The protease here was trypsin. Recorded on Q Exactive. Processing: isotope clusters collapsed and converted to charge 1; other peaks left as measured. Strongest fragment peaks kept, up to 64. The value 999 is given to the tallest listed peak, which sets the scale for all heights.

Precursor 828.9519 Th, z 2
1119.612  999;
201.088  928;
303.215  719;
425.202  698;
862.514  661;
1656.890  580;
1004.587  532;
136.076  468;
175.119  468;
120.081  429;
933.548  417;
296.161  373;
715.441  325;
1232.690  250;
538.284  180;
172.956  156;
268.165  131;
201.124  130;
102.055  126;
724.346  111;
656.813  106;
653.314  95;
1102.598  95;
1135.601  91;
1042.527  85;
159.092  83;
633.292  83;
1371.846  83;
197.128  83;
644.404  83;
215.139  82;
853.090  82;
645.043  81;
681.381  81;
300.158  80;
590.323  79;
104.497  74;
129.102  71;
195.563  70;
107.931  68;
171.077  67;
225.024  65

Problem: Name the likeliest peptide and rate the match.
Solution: (pyro)-QLAELDAAFALLDKR (99%)

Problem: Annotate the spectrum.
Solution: 175.119 -> y1, 303.215 -> y2, 644.404 -> y5, 715.441 -> y6, 862.514 -> y7, 933.548 -> y8, 1004.587 -> y9, 1119.612 -> y10, 1232.690 -> y11, 681.381 -> y12++, 296.161 -> b3, 425.202 -> b4, 538.284 -> b5, 653.314 -> b6, 724.346 -> b7, 1102.598 -> y10-NH3, 197.128 -> a2, 268.165 -> a3, 1656.890 -> p, 201.088 -> internal AE, 102.055 -> imm(E), 120.081 -> imm(F)

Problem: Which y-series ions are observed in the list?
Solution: y1, y2, y5, y6, y7, y8, y9, y10, y11 and y12.

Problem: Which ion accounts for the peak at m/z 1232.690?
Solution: At m/z 1232.690 the ion is y11, which denotes the last 11 residues (LDAAFALLDKR), charge 1+.